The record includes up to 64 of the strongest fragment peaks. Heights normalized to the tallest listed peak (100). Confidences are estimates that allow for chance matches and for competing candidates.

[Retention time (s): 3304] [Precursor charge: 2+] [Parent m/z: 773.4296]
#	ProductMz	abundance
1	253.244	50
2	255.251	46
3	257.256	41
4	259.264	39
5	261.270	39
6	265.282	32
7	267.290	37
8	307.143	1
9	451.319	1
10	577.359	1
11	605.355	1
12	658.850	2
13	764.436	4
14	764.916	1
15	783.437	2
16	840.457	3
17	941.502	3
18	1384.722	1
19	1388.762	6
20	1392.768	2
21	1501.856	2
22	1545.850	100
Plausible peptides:
1. (tmtpro)-GGSVTGATC(cam)K(tmtpro)	0.90
Chemical formula: C52[13C]14H114N14[15N]4O21S | Backbone bonds with an ion: 4 of 9 | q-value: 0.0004 | Observed mass: 1544.845 Da
Ion assignments: y1+ at 451.319 | a4+ at 577.359 | b4+ at 605.355 | precursor-H2O++ at 764.436 | precursor-NH3++ at 764.916 | y4+ at 783.437 | y5+ at 840.457 | y6+ at 941.502 | precursor+ at 1545.850

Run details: The material is from Cricetulus griseus. Experimental condition: run type: fraction series; strain: CHO-K1 GS; material: cells; extract: tryptic peptides, high pH reversed-phase fraction; fraction: fraction 3. Enzymatic digestion was performed using trypsin. The data come from timsTOF Pro.